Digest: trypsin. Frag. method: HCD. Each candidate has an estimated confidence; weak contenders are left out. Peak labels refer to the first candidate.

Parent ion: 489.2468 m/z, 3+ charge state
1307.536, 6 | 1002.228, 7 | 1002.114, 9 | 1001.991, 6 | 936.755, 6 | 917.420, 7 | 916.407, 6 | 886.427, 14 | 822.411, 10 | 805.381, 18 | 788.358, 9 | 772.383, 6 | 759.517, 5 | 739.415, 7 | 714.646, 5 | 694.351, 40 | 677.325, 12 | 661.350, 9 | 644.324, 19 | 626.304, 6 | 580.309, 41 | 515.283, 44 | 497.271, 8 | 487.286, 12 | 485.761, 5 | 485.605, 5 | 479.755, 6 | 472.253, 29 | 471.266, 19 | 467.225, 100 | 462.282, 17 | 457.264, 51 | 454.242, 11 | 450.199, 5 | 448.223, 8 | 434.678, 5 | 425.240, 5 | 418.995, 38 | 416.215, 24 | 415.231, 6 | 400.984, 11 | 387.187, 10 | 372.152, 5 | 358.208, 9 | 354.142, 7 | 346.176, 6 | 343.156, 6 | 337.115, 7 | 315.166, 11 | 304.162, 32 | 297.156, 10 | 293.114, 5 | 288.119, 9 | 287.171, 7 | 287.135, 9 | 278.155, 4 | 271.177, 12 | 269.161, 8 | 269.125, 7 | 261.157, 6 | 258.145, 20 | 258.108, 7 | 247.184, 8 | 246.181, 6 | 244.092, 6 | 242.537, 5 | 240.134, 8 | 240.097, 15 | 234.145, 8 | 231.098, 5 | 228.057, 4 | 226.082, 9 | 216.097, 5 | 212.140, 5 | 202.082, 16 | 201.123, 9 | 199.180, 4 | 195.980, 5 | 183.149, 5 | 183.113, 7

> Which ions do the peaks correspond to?
y2 +ER (304.162); y3 +Y (467.225); y4 +L (580.309); y5 +N (694.351); y6 +Q (822.411); b2 +KE (258.145); b4 +TG (416.215); b5 +V (515.283); b6 +E (644.324); b7 +Q (772.383); b8 +N (886.427); y2-17 (287.135); y3-17 (450.199); y5-17 (677.325); y6-17 (805.381); b2-18 (240.134); b5-18 (497.271); a5 (487.286); internal-ET (231.098); internal-EQ-18 (240.097); internal-EQ (258.108); internal-ETG (288.119); internal-YE (293.114); internal-EQN-18 (354.142); internal-EQN (372.152); internal-ETGV (387.187)

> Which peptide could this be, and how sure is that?
KETGVEQNLYER 99%

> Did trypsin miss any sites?
1, C-terminal to K1.

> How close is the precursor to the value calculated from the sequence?
Using the theoretical m/z of 489.2476, one obtains an error of -1.6 ppm.

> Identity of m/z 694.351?
The annotation at m/z 694.351 is y5, which stands for the last 5 residues (NLYER), charge 1+.